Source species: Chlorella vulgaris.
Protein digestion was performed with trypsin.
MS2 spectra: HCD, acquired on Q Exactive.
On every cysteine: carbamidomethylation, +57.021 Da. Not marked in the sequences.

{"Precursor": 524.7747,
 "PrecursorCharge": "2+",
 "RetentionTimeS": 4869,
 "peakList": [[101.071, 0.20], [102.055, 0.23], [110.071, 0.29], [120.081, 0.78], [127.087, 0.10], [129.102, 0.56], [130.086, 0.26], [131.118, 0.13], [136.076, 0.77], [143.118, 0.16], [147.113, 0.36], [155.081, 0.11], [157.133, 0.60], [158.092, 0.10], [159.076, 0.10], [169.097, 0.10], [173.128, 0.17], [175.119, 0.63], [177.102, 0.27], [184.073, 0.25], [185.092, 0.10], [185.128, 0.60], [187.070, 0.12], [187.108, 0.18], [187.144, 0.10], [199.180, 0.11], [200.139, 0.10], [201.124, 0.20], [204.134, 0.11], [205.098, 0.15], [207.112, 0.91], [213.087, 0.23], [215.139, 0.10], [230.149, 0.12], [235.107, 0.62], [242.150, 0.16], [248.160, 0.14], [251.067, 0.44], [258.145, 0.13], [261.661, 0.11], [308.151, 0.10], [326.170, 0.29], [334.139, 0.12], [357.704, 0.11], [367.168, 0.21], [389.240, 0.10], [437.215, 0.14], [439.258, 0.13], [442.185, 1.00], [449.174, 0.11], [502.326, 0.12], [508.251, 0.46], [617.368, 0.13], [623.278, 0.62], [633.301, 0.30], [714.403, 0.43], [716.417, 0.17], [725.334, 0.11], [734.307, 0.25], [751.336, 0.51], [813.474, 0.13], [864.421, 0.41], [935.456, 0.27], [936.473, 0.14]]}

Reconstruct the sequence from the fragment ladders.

At charge 2+, a precursor m/z of 524.7747 gives a neutral mass of 1047.535 Da.

The y series is read from the C-terminus and starts from water plus a proton (19.018):
y1 175.119: +156.101 = R
y3 437.215: +262.096 = a gap consistent with D + F, or M + M
y4 508.251: +71.036 = A
y5 623.278: +115.027 = D
y6 751.336: +128.058 = Q
y7 864.421: +113.085 = L/I
y8 935.456: +71.035 = A
The last y ion falls 113.09 short of MH+, which corresponds to L/I

The steps fix LALQDA(262.096 Da)R, where a mass stands for residues that they leave open. L = Leu or Ile.

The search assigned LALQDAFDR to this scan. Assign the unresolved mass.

The gap of 262.096 is FD, calculated 262.095.
Whole peptide: calculated 1047.535 Da, measured 1047.535.

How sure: 99%
Marked peaks: 101.071 = imm. Q, 120.081 = imm. F, 157.133 = a2, 158.092 = y1-NH3, 175.119 = y1, 185.128 = b2, 334.139 = internal DAF, 367.168 = y6-H2O++, 437.215 = y3, 508.251 = y4, 623.278 = y5, 734.307 = y6-NH3, 751.336 = y6, 864.421 = y7, 935.456 = y8